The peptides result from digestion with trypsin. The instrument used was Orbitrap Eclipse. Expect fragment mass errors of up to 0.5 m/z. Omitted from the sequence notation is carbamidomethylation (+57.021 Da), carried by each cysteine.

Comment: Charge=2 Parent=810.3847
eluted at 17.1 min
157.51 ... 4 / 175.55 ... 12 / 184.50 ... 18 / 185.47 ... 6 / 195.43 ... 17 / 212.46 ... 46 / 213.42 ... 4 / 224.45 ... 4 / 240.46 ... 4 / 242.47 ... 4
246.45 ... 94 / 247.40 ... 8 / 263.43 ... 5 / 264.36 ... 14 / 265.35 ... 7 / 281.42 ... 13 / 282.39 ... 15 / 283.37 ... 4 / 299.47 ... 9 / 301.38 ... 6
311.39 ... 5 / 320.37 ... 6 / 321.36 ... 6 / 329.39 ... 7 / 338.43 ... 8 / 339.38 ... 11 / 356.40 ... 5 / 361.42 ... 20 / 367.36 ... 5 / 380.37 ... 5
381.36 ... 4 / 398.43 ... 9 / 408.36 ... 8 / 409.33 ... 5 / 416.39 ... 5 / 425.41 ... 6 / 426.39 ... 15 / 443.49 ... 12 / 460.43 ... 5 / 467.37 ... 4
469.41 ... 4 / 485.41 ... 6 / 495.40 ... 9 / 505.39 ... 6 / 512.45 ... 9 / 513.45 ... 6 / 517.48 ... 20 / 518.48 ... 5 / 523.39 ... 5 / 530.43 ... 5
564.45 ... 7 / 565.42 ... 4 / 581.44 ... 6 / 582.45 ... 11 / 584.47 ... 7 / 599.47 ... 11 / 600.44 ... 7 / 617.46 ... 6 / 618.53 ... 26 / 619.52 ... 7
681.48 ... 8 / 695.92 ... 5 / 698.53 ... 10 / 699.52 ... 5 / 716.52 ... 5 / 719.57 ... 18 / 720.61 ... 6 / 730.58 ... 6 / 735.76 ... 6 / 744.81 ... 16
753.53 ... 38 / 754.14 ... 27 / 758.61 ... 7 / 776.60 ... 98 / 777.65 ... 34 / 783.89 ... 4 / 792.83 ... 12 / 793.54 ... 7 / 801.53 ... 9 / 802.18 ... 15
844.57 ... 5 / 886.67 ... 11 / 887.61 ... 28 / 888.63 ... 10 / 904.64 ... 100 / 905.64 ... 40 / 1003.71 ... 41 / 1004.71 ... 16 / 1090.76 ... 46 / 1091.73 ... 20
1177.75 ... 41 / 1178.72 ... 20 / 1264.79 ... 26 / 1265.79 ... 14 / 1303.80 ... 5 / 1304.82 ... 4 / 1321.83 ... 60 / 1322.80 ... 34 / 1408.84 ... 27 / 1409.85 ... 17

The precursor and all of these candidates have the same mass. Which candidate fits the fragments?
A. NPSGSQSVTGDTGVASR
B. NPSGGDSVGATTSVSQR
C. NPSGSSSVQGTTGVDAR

Selected: C, NPSGSSSVQGTTGVDAR.

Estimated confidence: confident, 99%
Ion assignments: y2 246.45; y3 361.42; y4 460.43; y5 517.48; y6 618.53; y7 719.57; y8 776.60; y9 904.64; y10 1003.71; y11 1090.76; y12 1177.75; y13 1264.79; y14 1321.83; y15 1408.84; y16++ 753.53; b2 212.46; b3 299.47; b4 356.40; b6 530.43; b7 617.46; b8 716.52; b9 844.57; y8-H2O 758.61; y9-H2O 886.67; y9-NH3 887.61; y14-H2O 1303.80; b3-H2O 281.42; b3-NH3 282.39; b4-H2O 338.43; b4-NH3 339.38; b5-H2O 425.41; b5-NH3 426.39; b6-H2O 512.45; b7-H2O 599.47; b8-H2O 698.53; b5 or y4-NH3 443.49; p-H2O++ 801.53; y5 isotope 518.48; y6 isotope 619.52; y7 isotope 720.61; y8 isotope 777.65; y9-NH3 isotope 888.63; y9 isotope 905.64; y10 isotope 1004.71; y11 isotope 1091.73; y12 isotope 1178.72; y13 isotope 1265.79; y14 isotope 1322.80; y15 isotope 1409.85